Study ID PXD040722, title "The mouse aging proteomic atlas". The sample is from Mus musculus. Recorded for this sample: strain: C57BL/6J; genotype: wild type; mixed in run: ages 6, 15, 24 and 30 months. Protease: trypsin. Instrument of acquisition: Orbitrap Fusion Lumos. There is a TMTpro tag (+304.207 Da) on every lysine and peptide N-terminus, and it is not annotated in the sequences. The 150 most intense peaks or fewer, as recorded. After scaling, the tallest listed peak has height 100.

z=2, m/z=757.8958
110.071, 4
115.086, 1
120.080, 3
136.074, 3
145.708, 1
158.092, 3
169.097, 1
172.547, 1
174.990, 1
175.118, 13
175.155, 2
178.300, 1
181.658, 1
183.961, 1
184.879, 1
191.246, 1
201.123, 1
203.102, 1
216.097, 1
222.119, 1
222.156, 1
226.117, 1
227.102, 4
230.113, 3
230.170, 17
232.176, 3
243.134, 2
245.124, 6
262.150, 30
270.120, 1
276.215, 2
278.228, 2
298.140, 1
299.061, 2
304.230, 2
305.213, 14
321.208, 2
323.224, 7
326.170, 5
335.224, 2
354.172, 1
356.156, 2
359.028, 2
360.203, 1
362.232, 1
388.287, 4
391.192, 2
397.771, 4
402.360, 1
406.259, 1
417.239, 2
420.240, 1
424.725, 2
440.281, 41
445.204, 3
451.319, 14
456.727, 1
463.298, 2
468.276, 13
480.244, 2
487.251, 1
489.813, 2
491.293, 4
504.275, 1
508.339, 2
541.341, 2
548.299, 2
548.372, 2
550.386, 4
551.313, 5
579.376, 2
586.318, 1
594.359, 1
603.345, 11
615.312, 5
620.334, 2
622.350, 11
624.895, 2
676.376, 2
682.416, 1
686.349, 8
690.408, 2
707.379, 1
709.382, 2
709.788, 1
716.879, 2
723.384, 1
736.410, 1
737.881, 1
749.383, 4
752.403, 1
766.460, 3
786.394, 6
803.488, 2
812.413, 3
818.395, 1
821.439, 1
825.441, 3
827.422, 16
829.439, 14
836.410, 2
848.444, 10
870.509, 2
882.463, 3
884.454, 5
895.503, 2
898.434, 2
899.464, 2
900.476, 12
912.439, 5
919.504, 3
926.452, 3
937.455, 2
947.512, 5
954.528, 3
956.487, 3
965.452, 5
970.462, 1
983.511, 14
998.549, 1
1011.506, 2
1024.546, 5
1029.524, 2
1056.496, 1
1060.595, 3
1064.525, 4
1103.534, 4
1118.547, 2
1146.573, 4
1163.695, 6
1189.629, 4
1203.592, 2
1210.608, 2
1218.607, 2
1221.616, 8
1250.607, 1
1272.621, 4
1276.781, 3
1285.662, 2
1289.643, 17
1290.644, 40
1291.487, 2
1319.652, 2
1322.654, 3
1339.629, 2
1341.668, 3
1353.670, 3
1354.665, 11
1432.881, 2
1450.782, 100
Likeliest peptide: YM(ox)APEVLESR
Certainty: confident, 99%
PTMs: oxidation on M2; Elemental formula: C60[13C]7H108N14[15N]2O21S; Calculated monoisotopic mass: 1513.7771 Da; Intensity explained: 36%; Cleavages seen: 8 of 9; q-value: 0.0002; Protein match: TGF-beta receptor type-2 (Tgfbr2, Q62312); Species: Mus musculus; Order taken from the database: P4-E5
Peak labels: 136.074 = Y immonium, 158.092 = y1-NH3+, 175.118 = y1+, 245.124 = y2-NH3+, 262.150 = y2+, 298.140 = internal APE, 305.213 = whole tag, 326.170 = internal PEV, 391.192 = y3+, 440.281 = a1+, 468.276 = b1+, 487.251 = y4-NH3+, 504.275 = y4+, 551.313 = b2-CH4SO+, 586.318 = y5-NH3+, 603.345 = y5+, 615.312 = b2+, 622.350 = b3-CH4SO+, 686.349 = b3+, 749.383 = precursor-NH3++, 812.413 = y7-NH3+, 829.439 = y7+, 848.444 = b5-CH4SO+, 882.463 = y8-H2O+, 884.454 = a5+, 900.476 = y8+, 912.439 = b5+, 947.512 = b6-CH4SO+, 983.511 = a6+, 1011.506 = b6+, 1060.595 = b7-CH4SO+, 1322.654 = b9-H2O+